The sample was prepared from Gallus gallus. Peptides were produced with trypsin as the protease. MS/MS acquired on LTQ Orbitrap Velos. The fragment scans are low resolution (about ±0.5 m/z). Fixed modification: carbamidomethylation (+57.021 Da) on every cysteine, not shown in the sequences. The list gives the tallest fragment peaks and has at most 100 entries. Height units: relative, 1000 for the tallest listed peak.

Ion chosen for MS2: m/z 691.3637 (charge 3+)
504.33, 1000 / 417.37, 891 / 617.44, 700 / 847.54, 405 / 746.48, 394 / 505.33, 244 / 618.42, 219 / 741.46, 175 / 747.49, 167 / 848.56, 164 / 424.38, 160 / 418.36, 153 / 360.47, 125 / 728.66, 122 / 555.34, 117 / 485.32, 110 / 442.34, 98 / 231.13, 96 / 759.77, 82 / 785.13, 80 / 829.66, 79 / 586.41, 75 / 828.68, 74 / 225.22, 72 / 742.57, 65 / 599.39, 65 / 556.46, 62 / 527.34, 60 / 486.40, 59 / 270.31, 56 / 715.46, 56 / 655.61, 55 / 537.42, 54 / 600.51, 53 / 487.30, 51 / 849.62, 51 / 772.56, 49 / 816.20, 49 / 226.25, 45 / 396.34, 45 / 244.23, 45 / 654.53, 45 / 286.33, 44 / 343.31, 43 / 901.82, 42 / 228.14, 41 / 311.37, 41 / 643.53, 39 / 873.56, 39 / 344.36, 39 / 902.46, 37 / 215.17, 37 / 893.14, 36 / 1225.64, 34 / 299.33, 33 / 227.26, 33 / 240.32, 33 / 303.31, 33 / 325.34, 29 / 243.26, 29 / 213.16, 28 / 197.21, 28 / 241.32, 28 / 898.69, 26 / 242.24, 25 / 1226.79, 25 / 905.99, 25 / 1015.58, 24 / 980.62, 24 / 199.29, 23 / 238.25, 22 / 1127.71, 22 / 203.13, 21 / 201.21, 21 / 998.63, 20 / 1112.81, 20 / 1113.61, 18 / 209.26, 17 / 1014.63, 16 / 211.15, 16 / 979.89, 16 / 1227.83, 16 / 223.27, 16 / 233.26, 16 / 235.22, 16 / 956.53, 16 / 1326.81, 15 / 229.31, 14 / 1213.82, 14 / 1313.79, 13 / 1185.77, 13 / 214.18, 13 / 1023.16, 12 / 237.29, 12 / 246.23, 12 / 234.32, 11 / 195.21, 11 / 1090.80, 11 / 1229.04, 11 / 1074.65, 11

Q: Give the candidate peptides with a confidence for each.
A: VGLGDIWKENLTELSGGQR, 99%

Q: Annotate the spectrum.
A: 270.31 b3 | 299.33 a4 | 303.31 y2 | 343.31 y3-NH3 | 360.47 y3 | 417.37 y4 | 418.36 y4+i | 424.38 y8²⁺ or b5-H2O | 442.34 b5 | 504.33 y5 | 505.33 y5+i | 537.42 b6-H2O | 555.34 b6 | 599.39 y6-H2O | 617.44 y6 | 618.42 y6+i | 728.66 b13²⁺ | 741.46 b7 | 742.57 b7+i | 746.48 y7 | 747.49 y7+i | 759.77 y13²⁺ | 785.13 b14²⁺ | 816.20 y14²⁺ | 828.68 b15²⁺ | 847.54 y8 | 848.56 y8+i | 873.56 y15²⁺ | 980.62 b9-H2O | 998.63 b9 | 1074.65 y10 | 1326.81 b12

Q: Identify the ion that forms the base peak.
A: At m/z 504.33: y5, corresponding to the last 5 residues (SGGQR), charge 1+.

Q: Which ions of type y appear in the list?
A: y2, y3, y4, y5, y6, y7, y8, y10, y13, y14 and y15.

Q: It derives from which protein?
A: Structural maintenance of chromosomes protein 2 (SMC2, Q90988), residues 1072 to 1090.

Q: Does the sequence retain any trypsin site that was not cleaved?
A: 1, C-terminal to K8.